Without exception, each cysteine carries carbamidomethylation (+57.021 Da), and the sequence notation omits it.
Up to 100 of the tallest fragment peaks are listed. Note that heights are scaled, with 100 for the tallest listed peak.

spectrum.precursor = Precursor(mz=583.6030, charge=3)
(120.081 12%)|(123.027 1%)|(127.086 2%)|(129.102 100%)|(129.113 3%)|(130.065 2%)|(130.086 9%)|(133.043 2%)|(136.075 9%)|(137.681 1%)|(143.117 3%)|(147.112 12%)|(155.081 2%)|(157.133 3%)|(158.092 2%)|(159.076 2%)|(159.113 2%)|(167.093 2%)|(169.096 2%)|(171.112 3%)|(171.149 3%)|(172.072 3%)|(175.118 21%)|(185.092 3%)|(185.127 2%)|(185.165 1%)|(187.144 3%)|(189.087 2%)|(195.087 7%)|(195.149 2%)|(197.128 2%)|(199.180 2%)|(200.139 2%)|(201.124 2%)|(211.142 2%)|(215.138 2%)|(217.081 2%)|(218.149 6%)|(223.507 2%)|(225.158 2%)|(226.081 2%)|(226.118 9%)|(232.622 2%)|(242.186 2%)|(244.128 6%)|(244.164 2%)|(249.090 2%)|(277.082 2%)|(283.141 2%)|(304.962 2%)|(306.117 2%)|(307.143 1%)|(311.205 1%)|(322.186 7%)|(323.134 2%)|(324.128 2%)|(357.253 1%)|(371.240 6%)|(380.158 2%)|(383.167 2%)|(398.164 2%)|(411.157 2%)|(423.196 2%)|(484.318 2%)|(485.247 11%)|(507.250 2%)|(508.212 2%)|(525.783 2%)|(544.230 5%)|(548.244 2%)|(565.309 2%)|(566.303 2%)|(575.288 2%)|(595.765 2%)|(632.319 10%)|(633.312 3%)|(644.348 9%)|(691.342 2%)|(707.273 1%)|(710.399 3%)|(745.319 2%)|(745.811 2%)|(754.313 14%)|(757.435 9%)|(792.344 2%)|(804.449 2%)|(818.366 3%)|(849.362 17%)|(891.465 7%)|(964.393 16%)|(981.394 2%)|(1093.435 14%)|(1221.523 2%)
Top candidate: IKGNDKEDGCFYFR
Posterior probability: 99%
Alternative assignments: none found
Mods: only the fixed ones; Calculated monoisotopic mass: 1747.7988 Da; Explained intensity: 33%
Fragment assignments: {"Imm-F": 120.08, "Imm-R": 129.11, "Imm-C(cam)": 133.04, "Imm-Y": 136.08, "y1-NH3": 158.09, "y1": 175.12, "b2-NH3": 225.16, "b2": 242.19, "y2": 322.19, "y3": 485.25, "y4": 632.32, "y12²⁺": 754.31, "y5": 792.34, "y13²⁺": 818.37, "y6": 849.36, "y7": 964.39, "y8": 1093.44, "y9": 1221.52}

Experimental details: The sample is from Mus musculus. Conditions of this sample: material: male germ cells; fraction: fraction 2. The protease used was trypsin. Acquisition: HCD on Q Exactive HF.